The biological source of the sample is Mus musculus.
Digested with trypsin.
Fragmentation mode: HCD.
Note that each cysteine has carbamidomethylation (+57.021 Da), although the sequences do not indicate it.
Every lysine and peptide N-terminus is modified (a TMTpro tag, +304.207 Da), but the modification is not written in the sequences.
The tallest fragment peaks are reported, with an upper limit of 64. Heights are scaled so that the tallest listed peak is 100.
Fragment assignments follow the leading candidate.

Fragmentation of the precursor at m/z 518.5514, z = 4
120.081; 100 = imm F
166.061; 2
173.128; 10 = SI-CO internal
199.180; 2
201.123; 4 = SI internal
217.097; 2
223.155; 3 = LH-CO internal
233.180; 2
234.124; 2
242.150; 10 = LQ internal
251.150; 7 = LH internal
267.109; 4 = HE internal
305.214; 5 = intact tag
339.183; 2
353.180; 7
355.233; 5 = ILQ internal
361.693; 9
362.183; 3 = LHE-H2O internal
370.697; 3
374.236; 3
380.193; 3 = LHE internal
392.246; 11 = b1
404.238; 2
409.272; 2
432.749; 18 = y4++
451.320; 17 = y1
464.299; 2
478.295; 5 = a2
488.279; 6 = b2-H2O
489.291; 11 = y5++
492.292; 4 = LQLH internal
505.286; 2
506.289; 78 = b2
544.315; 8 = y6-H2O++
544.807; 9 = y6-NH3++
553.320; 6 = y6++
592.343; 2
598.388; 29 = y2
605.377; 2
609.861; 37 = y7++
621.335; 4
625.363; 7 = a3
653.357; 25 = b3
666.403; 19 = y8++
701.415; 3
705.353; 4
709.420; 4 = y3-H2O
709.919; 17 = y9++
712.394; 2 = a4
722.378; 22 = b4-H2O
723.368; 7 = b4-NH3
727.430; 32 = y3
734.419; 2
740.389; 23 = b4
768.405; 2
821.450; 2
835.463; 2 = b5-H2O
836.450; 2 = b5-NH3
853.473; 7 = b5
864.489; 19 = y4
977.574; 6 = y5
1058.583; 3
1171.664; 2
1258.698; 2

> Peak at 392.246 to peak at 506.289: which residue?
It works out to 114.043, which fits asparagine (N) (residue mass 114.043).

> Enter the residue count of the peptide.
12 residues.

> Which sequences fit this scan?
SNFSILQLHEFK (confidence 99%)

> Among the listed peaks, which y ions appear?
y1, y2, y3, y4, y5, y6, y7, y8 and y9.